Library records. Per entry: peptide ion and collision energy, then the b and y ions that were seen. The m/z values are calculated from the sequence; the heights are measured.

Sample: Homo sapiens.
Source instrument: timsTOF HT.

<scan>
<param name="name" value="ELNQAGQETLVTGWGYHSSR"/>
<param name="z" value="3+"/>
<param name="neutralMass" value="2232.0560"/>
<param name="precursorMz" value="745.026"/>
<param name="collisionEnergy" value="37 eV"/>
<mz_array>349.183 475.217 486.242 525.741 556.273 575.275 682.341 706.327 746.863 839.403 874.921 892.406 938.950 949.427 971.443 1050.475 1052.514 1149.544 1183.595 1363.675</mz_array>
<intensity_array>55 58 47 81 44 67 22 80 78 100 81 47 39 38 38 31 37 29 44 34</intensity_array>
<ann>"y3" "y8++" "y4" "y9++" "b5" "y10++" "y12++" "y6" "y13++" "y15++" "y16++" "y7" "y17++" "y8" "b9" "y9" "y19++" "y10" "b11" "y12"</ann>
</scan>

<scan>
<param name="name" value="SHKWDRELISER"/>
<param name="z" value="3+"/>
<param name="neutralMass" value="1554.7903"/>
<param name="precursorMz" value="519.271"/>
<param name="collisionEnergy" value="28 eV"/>
<mz_array>225.098 353.193 391.194 405.704 451.756 504.278 509.270 526.767 539.273 602.309 617.362 654.299 666.357 734.886 746.404 1203.612</mz_array>
<intensity_array>31 12 19 9 35 21 24 33 15 100 11 16 40 20 58 25</intensity_array>
<ann>"b2" "b3" "y3" "b6++" "y7++" "y4" "y8++" "b8++" "b4" "y9++" "y5" "b5" "y10++" "y11++" "y6" "y9"</ann>
</scan>

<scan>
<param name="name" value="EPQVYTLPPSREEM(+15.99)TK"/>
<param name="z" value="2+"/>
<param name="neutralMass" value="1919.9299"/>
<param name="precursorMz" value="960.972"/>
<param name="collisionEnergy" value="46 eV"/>
<mz_array>248.160 355.161 395.196 454.230 524.238 617.293 718.341 831.425 896.414 928.477 993.467 1025.530 1090.520 1112.562 1203.604 1304.651 1467.715 1526.749 1566.783 1694.842</mz_array>
<intensity_array>19 30 7 23 13 45 44 25 18 21 22 14 100 9 17 28 11 11 13 15</intensity_array>
<ann>"y2" "b3" "y3" "b4" "y4" "b5" "b6" "b7" "y7" "b8" "y8" "b9" "y9" "b10" "y10" "y11" "y12" "b13" "y13" "y14"</ann>
</scan>

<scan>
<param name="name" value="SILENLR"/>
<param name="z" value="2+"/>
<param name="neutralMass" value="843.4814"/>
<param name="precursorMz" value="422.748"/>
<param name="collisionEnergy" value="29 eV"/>
<mz_array>288.203 314.207 402.246 443.250 531.289 644.373 757.457</mz_array>
<intensity_array>2 2 6 2 28 100 2</intensity_array>
<ann>"y2" "b3" "y3" "b4" "y4" "y5" "y6"</ann>
</scan>

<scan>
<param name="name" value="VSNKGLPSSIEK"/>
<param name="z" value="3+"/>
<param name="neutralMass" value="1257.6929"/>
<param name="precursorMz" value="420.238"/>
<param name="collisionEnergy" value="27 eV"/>
<mz_array>276.155 389.239 476.271 486.267 563.304 580.320 599.351 660.356 830.462 870.468</mz_array>
<intensity_array>29 40 18 34 58 100 38 36 46 21</intensity_array>
<ann>"y2" "y3" "y4" "b5" "y5" "y11++" "b6" "y6" "y8" "b9"</ann>
</scan>

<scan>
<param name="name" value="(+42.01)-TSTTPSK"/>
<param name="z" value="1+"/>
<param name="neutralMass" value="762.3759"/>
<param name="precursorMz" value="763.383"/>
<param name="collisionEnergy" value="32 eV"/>
<mz_array>331.198 332.145 432.245 433.193 530.246 533.293 617.278</mz_array>
<intensity_array>100 31 18 24 46 29 45</intensity_array>
<ann>"y3" "b3" "y4" "b4" "b5" "y5" "b6"</ann>
</scan>

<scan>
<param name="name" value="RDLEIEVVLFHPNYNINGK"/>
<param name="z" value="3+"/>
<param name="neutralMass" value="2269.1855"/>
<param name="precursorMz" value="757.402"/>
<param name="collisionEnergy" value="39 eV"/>
<mz_array>204.134 272.135 318.177 378.698 385.219 428.232 431.261 460.235 477.766 514.262 528.765 534.308 545.304 602.299 607.843 627.346 658.841 676.372 708.367 708.375 724.898 756.389 781.920 822.410 822.431 855.457 863.452 919.463 920.473 954.525 977.015 1034.036 1056.522 1057.549 1062.547 1067.609 1203.591 1214.678 1316.675 1351.737 1415.743</mz_array>
<intensity_array>9 11 30 21 12 23 40 20 31 19 31 11 17 44 13 10 10 32 8 14 18 62 20 13 26 70 47 100 17 27 33 42 25 8 12 41 13 45 13 13 16</intensity_array>
<ann>"y2" "b2" "y3" "b6++" "b3" "b7++" "y4" "y8++" "b8++" "b4" "y9++" "b9++" "y5" "y10++" "b10++" "b5" "y11++" "b11++" "y6" "y12++" "b12++" "b6" "b13++" "y7" "y14++" "b7" "b14++" "y8" "b15++" "b8" "b16++" "b17++" "y9" "y18++" "b18++" "b9" "y10" "b10" "y11" "b11" "y12"</ann>
</scan>

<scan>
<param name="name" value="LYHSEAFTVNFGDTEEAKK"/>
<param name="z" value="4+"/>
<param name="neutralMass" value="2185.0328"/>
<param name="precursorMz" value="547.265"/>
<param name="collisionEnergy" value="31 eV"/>
<mz_array>275.208 277.155 315.648 346.245 351.166 353.193 410.706 414.214 424.701 439.217 475.224 475.287 501.246 512.751 524.759 569.772 604.330 619.307 630.288 655.314 669.830 701.325 705.378 743.365 820.405 843.404 848.394 877.426 949.441 956.423 1024.495 1048.510 1138.537 1162.553 1237.606 1338.654 1366.643</mz_array>
<intensity_array>16 8 2 10 6 10 12 33 6 5 2 7 10 26 6 7 34 5 24 5 7 100 28 4 44 5 21 52 18 4 17 7 13 7 3 5 3</intensity_array>
<ann>"y2" "b2" "b5++" "y3" "b6++" "y6++" "y7++" "b3" "b7++" "y8++" "b8++" "y4" "b4" "y9++" "b9++" "y10++" "y5" "y11++" "b5" "b11++" "y12++" "b6" "y6" "y13++" "y7" "y15++" "b7" "y8" "b8" "b17++" "y9" "b9" "y10" "b10" "y11" "y12" "b12"</ann>
</scan>

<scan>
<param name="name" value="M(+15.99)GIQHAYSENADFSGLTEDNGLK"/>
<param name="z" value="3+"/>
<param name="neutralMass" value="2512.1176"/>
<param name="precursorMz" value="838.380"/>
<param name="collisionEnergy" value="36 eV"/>
<mz_array>318.148 388.693 409.187 431.261 445.235 517.224 517.262 574.245 583.266 590.796 609.764 648.309 654.303 667.278 675.331 683.828 740.812 776.378 784.328 805.371 817.366 869.380 889.463 904.398 946.484 965.937 1033.441 1033.516 1127.471 1180.584 1218.521 1295.611 1333.548 1366.649 1480.616</mz_array>
<intensity_array>35 41 49 17 35 17 36 83 65 40 51 49 34 100 52 50 40 22 72 40 24 40 36 45 85 53 44 48 20 39 33 30 31 28 18</intensity_array>
<ann>"b3" "y7++" "b7++" "y4" "y8++" "b9++" "y10++" "b10++" "b5" "y11++" "b11++" "y12++" "b6" "b12++" "y6" "y13++" "b13++" "y7" "b14++" "y15++" "b7" "b16++" "y8" "b8" "y9" "y18++" "b9" "y10" "b21++" "y11" "b11" "y12" "b12" "y13" "b13"</ann>
</scan>

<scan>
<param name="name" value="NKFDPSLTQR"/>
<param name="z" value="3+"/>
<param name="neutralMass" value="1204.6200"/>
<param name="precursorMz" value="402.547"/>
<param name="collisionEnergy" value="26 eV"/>
<mz_array>303.178 390.214 404.225 505.241 516.261 517.309 604.341 689.325 701.394</mz_array>
<intensity_array>89 48 81 87 44 72 77 100 56</intensity_array>
<ann>"y2" "b3" "y3" "b4" "b9++" "y4" "y5" "b6" "y6"</ann>
</scan>

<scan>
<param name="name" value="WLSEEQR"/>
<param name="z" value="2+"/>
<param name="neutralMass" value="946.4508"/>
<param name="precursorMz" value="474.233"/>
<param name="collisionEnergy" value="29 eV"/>
<mz_array>303.178 432.220 561.263 648.295 761.379</mz_array>
<intensity_array>100 87 34 50 52</intensity_array>
<ann>"y2" "y3" "y4" "y5" "y6"</ann>
</scan>

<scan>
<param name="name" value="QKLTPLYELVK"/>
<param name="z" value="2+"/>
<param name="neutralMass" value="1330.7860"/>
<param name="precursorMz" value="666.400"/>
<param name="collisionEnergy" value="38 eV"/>
<mz_array>246.181 359.265 370.245 488.308 681.429 861.508 962.556 973.535 1075.640</mz_array>
<intensity_array>41 64 67 93 79 100 54 78 75</intensity_array>
<ann>"y2" "y3" "b3" "y4" "b6" "y7" "y8" "b8" "y9"</ann>
</scan>

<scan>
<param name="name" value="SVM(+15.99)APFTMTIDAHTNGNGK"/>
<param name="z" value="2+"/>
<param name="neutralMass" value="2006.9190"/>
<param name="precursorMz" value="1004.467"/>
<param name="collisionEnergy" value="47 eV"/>
<mz_array>334.143 375.199 405.180 489.242 502.233 727.348 798.385 881.390 913.412 1026.496 1127.544 1359.632 1418.644</mz_array>
<intensity_array>95 37 64 89 100 52 56 49 49 87 59 47 61</intensity_array>
<ann>"b3" "y4" "b4" "y5" "b5" "y7" "y8" "b8" "y9" "y10" "y11" "y13" "b13"</ann>
</scan>